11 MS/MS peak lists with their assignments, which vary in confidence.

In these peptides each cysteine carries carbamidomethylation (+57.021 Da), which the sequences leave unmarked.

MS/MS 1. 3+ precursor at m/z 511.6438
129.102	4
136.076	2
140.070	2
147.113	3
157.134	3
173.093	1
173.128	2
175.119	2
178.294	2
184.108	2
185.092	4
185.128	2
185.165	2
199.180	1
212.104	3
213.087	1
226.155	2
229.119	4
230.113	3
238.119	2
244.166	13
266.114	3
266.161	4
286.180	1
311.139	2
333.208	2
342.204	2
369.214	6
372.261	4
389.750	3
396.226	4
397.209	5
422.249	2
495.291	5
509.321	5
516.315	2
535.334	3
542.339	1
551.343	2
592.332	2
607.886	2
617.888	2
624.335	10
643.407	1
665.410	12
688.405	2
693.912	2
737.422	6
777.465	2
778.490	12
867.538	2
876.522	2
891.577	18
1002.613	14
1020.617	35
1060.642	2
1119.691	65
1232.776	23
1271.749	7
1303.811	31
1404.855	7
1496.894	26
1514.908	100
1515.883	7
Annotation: 129.10 (y1-H2O), 147.11 (y1), 157.13 (internal-AL-CO), 173.09 (internal-TA), 185.13 (internal-AL), 212.10 (b2-H2O), 213.09 (b2-NH3), 226.16 (y2-H2O), 229.12 (internal-VE), 230.11 (b2), 244.17 (y2), 266.16 (internal-HK), 333.21 (y5++), 342.20 (internal-LVE), 372.26 (y3), 389.75 (y6++), 396.23 (b4-H2O), 397.21 (b4-NH3), 422.25 (internal-K(+27.99)HK), 495.29 (b5-H2O), 509.32 (y4), 535.33 (internal-LK(+27.99)HK), 551.34 (y9-H2O++), 607.89 (y10-H2O++), 624.34 (b6-H2O), 643.41 (y11-H2O++), 665.41 (y5), 693.91 (b12++), 737.42 (b7-H2O), 778.49 (y6), 891.58 (y7), 1002.61 (y8-H2O), 1020.62 (y8), 1119.69 (y9), 1232.78 (y10), 1271.75 (b11-H2O), 1303.81 (y11), 1404.86 (y12)
Leading candidate: QTALVELLK(+27.99)HKPK
Probability correct: 90%
Could also be: none
Backbone bonds with an ion: 12 of 12; From protein: Albumin (ALB, P02769); Residues whose order the peaks leave open: none

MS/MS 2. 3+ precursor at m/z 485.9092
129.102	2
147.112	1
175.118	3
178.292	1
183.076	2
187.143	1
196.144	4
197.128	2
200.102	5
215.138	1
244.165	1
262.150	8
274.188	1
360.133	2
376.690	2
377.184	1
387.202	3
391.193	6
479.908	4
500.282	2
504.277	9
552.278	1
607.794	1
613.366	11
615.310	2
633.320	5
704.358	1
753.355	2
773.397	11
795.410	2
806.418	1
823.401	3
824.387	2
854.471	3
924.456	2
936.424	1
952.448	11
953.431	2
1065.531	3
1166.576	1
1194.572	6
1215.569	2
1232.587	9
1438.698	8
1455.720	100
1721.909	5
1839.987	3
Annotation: 175.12 (y1), 262.15 (y2), 376.69 (b6++), 391.19 (y3), 479.91 (prec-H2O+++), 504.28 (y4), 552.28 (y9++), 607.79 (y10++), 615.31 (y5-H2O), 633.32 (y5), 704.36 (y6), 795.41 (a7), 823.40 (b7), 924.46 (a8), 952.45 (b8), 1065.53 (b9), 1166.58 (a10), 1194.57 (b10), 1455.72 (prec)
Leading candidate: QLE(-18.01)RENAELESR
Probability correct: 80%
Could also be: QLERE(-18.01)NAELESR (5%)
The site of the modification is ambiguous.

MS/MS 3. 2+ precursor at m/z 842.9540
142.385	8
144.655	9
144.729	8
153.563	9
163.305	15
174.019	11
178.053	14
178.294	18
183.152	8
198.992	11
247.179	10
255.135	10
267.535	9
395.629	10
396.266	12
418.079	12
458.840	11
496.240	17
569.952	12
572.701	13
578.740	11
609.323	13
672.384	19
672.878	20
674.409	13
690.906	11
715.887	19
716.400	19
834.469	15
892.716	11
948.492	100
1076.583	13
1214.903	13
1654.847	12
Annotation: 255.14 (b2), 496.24 (b5), 609.32 (b6), 672.38 (y12++), 715.89 (y13++), 834.47 (b8), 948.49 (y8), 1076.58 (y9)
Leading candidate: (+26.02)-IDSPGLKPASQQVYR
Probability correct: 40%
Could also be: something else (60%)

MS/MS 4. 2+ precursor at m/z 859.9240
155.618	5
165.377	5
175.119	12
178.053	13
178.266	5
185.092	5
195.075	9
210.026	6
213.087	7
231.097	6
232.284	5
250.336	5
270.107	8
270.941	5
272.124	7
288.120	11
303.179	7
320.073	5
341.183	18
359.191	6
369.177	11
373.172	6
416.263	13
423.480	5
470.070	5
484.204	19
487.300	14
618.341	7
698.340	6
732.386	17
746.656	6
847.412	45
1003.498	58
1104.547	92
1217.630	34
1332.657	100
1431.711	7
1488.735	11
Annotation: 175.12 (y1), 213.09 (b2-H2O), 231.10 (b2), 270.11 (b3-H2O), 272.12 (internal-K(+27.99)D), 288.12 (b3), 303.18 (y2), 369.18 (b4-H2O), 373.17 (internal-TK(+27.99)D), 416.26 (y3), 484.20 (b5-H2O), 487.30 (y4), 618.34 (y5), 698.34 (b7-H2O), 732.39 (y6), 847.41 (y7), 1003.50 (y8), 1104.55 (y9), 1217.63 (y10), 1332.66 (y11), 1431.71 (y12), 1488.74 (y13)
Leading candidate: ETGVDLTK(+27.99)DNMALQR
Probability correct: 90%
Could also be: none
Backbone bonds with an ion: 13 of 14; From protein: Stress-70 protein, mitochondrial (Hspa9, P38647); Residues whose order the peaks leave open: E1-T2

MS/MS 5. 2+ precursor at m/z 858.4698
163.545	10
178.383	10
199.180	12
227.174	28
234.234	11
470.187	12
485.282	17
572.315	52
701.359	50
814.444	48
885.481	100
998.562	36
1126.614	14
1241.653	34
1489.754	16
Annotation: 199.18 (a2), 227.17 (b2), 485.28 (y4), 572.32 (y5), 701.36 (y6), 814.44 (y7), 885.48 (y8), 998.56 (y9), 1126.61 (y10), 1241.65 (y11), 1489.75 (y13)
Leading candidate: ILTFDQLALESPK(+27.99)GR
Probability correct: 90%
Could also be: none
Backbone bonds with an ion: 9 of 14; From protein: Large ribosomal subunit protein eL18 (Rpl18, P35980); Residues whose order the peaks leave open: T3-F4, P12-R15

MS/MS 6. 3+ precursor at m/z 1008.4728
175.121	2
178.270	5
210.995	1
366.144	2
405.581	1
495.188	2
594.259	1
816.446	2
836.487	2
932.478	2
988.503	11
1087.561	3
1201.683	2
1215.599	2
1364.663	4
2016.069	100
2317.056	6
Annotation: 175.12 (y1), 366.14 (b2), 495.19 (b3), 594.26 (b4), 816.45 (y7), 988.50 (y9), 1087.56 (y10), 1215.60 (y23++), 1364.66 (y13), 2317.06 (y22)
Leading candidate: FW(+31.99)EVISDEHGIDQAGGYVGDSALQLER
Probability correct: 40%
Could also be: something else (60%)

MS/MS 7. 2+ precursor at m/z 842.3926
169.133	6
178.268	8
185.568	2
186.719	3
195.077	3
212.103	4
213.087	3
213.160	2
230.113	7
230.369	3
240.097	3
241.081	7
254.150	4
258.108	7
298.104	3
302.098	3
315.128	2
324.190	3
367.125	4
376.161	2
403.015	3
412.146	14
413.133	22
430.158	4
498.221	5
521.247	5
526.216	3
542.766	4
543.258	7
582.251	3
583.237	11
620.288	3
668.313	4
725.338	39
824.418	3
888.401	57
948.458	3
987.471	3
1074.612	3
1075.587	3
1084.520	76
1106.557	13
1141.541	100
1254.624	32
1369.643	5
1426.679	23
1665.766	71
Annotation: 230.11 (a2), 240.10 (b2-H2O), 241.08 (b2-NH3), 254.15 (internal-GPV), 258.11 (b2), 298.10 (b3-NH3), 302.10 (internal-EGD), 315.13 (b3), 376.16 (y2-NH3), 412.15 (b4-H2O), 413.13 (b4-NH3), 430.16 (b4), 521.25 (y3), 526.22 (b5-NH3), 542.77 (y8++), 582.25 (b6-H2O), 583.24 (b6-NH3), 668.31 (y4), 725.34 (y5), 888.40 (y6), 987.47 (y7), 1084.52 (y8), 1141.54 (y9), 1254.62 (y10), 1369.64 (y11), 1426.68 (y12)
Leading candidate: QEGDLGPVYGFQW(+31.99)R
Probability correct: 90%
Could also be: none
Backbone bonds with an ion: 10 of 13; From protein: Thymidylate synthase (Tyms, P07607); Residues whose order the peaks leave open: Q1-E2, Q12-R14

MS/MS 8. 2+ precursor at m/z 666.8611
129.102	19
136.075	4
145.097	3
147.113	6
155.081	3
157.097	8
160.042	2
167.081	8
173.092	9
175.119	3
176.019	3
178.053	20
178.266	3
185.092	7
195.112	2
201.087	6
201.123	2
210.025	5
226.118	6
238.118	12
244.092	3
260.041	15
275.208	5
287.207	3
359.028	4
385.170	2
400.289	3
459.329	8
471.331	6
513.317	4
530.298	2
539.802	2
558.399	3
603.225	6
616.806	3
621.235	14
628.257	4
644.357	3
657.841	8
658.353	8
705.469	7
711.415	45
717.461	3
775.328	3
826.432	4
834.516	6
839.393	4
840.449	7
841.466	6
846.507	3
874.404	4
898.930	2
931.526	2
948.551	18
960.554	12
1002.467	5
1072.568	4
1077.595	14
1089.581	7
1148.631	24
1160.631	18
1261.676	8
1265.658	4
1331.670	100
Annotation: 129.10 (y1-H2O), 145.10 (a2), 147.11 (y1), 155.08 (b2-H2O), 173.09 (b2), 226.12 (b3-H2O), 275.21 (y2), 471.33 (y4), 658.35 (prec-NH3++), 717.46 (y6), 846.51 (y7), 960.55 (y8), 1072.57 (y9-NH3), 1089.58 (y9), 1160.63 (y10)
Leading candidate: TAAENEFVT(-18.01)LKK
Probability correct: 85%
Could also be: something else (15%)
Backbone bonds with an ion: 8 of 11; Residues whose order the peaks leave open: T1-A2, F7-V8, T9-L10

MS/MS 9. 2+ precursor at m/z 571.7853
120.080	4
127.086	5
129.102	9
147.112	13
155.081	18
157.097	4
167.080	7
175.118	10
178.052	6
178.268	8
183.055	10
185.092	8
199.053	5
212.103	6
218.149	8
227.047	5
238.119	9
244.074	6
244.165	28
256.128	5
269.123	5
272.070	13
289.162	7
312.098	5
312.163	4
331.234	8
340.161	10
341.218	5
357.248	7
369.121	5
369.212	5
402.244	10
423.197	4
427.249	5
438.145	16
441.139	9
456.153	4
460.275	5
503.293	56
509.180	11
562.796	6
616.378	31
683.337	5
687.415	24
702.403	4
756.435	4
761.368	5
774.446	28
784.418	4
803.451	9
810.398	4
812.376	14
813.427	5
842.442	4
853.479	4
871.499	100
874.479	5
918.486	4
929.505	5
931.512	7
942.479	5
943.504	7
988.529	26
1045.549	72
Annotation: 157.10 (internal-PS-CO), 167.08 (internal-PS-H2O), 175.12 (y1), 185.09 (internal-PS), 238.12 (internal-PSA-H2O), 244.07 (a2), 256.13 (internal-PSA), 272.07 (b2), 289.16 (y2), 369.12 (b3), 369.21 (internal-PSAI), 402.24 (y3), 427.25 (y8-H2O++), 438.15 (b4-H2O), 456.15 (b4), 503.29 (y4), 509.18 (b5-H2O), 616.38 (y5), 687.42 (y6), 756.44 (y7-H2O), 774.45 (y7), 871.50 (y8)
Leading candidate: CQ(-17.03)PSAITLNR
Probability correct: 90%
Could also be: none
Backbone bonds with an ion: 8 of 9; From protein: Nuclear protein localization protein 4 homolog (Nploc4, P60670); Residues whose order the peaks leave open: C1-Q2

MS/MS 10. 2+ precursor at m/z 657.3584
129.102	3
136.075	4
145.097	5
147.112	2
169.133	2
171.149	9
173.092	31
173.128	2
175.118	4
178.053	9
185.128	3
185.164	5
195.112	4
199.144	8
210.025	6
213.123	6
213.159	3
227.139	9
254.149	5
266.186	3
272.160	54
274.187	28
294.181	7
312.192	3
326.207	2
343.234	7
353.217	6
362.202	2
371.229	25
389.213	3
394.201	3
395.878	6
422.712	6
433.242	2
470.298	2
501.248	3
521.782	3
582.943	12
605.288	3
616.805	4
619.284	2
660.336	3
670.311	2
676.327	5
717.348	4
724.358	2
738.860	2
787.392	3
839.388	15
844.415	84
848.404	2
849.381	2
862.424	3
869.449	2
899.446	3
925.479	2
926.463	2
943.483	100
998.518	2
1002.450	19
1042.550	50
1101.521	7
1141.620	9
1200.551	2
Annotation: 145.10 (a2), 171.15 (internal-VV-CO), 173.09 (b2), 175.12 (y1), 199.14 (internal-VV), 254.15 (b3-H2O), 272.16 (b3), 274.19 (y2), 343.23 (a4), 353.22 (b4-H2O), 371.23 (b4), 389.21 (y3), 394.20 (y7++), 422.71 (y8++), 470.30 (b5), 521.78 (y10++), 605.29 (y5), 787.39 (y7), 844.42 (y8), 925.48 (y9-H2O), 926.46 (y9-NH3), 943.48 (y9), 1042.55 (y10), 1141.62 (y11)
Leading candidate: TAVVVGT(-18.01)VTDDVR
Probability correct: 80%
Could also be: something else (20%)

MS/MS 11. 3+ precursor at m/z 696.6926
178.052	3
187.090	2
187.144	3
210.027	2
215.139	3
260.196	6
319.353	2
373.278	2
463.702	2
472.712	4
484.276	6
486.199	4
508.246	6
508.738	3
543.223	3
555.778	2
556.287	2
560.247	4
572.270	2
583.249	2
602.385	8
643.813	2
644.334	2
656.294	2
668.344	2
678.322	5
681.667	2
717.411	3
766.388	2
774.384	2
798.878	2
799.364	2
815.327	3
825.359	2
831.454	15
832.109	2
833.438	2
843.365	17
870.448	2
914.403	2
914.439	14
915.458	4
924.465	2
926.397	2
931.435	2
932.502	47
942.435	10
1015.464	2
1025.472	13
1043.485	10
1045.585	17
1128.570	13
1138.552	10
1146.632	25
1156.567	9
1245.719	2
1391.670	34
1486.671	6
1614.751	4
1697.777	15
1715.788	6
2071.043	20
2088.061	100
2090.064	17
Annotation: 187.14 (y3++), 215.14 (internal-TI), 260.20 (y2), 373.28 (y3), 486.20 (b4), 543.22 (b5), 602.39 (y6), 717.41 (y7), 798.88 (b16-H2O++), 799.36 (b16-NH3++), 825.36 (b8-H2O), 831.45 (y8), 843.37 (b8), 914.44 (a9), 932.50 (y9), 942.44 (b9), 1025.47 (b10-H2O), 1043.49 (b10), 1045.59 (y10), 1128.57 (a11), 1138.55 (b11-H2O), 1146.63 (y11), 1156.57 (b11), 1245.72 (y12), 1486.67 (b14), 1614.75 (b16), 1697.78 (b17-H2O), 1715.79 (b17), 2088.06 (prec)
Leading candidate: M(+15.99)IQD(-18.01)GKGDVTITNDGATILK
Probability correct: 80%
Could also be: M(+15.99)IQDGKGD(-18.01)VTITNDGATILK (5%); something else (15%)
The site of the modification is ambiguous.
From protein: T-complex protein 1 subunit delta (Cct4, P80315)

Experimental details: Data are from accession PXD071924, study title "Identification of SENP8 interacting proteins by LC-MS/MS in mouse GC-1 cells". This one is from Mus musculus. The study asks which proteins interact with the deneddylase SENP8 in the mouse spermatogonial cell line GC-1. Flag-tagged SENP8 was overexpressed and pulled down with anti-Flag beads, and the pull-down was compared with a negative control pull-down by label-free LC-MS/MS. Anti-Flag immunoprecipitation from transfected GC-1 cell lysates, SDS-PAGE, in-gel reduction, alkylation and tryptic digestion, C18 StageTip cleanup; nanoLC (Easy-nLC 1200) on Orbitrap Fusion Lumos, data-dependent HCD, label-free quantification. Digest: trypsin. The instrument used was Orbitrap Fusion Lumos. Multiply charged fragments may be listed at their singly charged m/z, since the data were charge-deconvoluted.